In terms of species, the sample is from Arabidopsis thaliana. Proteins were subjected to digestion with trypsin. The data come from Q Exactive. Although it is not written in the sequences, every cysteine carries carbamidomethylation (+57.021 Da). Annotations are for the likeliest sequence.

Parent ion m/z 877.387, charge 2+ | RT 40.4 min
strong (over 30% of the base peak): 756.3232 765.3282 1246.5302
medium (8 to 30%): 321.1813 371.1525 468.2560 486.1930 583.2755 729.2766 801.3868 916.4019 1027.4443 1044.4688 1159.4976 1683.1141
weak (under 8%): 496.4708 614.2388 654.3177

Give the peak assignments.
* 321.18 = y3 +SSK
* 583.28 = y5 +DF
* 654.32 = y6 +A
* 801.39 = y7 +F
* 916.40 = y8 +D
* 1044.47 = y9 +Q
* 1159.50 = y10 +D
* 1246.53 = y11 +S
* 765.33 = y14 2+ +PGE
* 1027.44 = y9-NH3
* 756.32 = y14-H2O 2+

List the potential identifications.
  [Gln->pyro-Glu]-QLPGESDQDFADFSSK	99%